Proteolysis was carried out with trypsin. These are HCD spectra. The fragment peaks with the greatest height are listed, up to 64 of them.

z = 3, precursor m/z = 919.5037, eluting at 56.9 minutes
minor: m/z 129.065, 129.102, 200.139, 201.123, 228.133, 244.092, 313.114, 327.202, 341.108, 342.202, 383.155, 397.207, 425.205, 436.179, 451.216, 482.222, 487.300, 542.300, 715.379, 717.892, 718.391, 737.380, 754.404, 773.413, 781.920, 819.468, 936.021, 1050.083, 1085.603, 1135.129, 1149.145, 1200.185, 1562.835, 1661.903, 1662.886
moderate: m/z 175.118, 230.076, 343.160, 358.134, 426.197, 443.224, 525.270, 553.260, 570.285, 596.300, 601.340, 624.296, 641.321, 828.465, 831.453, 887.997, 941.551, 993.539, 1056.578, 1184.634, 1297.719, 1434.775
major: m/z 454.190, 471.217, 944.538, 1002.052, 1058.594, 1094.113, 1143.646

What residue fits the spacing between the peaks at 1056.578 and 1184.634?
It works out to 128.056, which fits glutamine (Q) (residue mass 128.059).

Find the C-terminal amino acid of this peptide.
It is arginine (R).

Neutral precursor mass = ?
First m/z − 1.00728, then × 3: 2755.489 Da.

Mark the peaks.
y20++ 1094.113
y18++ 1002.052
y21++ 1143.646
y19++ 1058.594
y17++ 944.538
b5 471.217
b5-NH3 454.190
b6-NH3 553.260
y11 1184.634
y9 941.551
y13 1434.775
b7-NH3 624.296
y16++ 887.997
a5 443.224
y15++ 831.453
b6 570.285
y12 1297.719
b4 358.134
y1 175.118
y18-NH3++ 993.539
int(DN) 230.076
y6 601.340
int(DNL) 343.160
y8 828.465
y10 1056.578
b7 641.321
y14 1562.835
y7 715.379
y20-NH3++ 1085.603
int(NL) 228.133
y13++ 13C 718.391
y13++ 717.892
int(IN[Deamidated]L) 342.202
y21-NH3++ 1135.129
int(NLV) 327.202
y22++ 1200.185
b4-NH3 341.108
b3 244.092
y14-NH3++ 773.413
y15 1661.903
int(NL-CO) 200.139
b8-NH3 737.380
b8 754.404
y17-NH3++ 936.021
y14++ 781.920
y19-NH3++ 1050.083
y4 487.300
b2 129.065

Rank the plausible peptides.
GADNLVAIN[Deamidated]LIVQHIQDILNGGPSKR 99%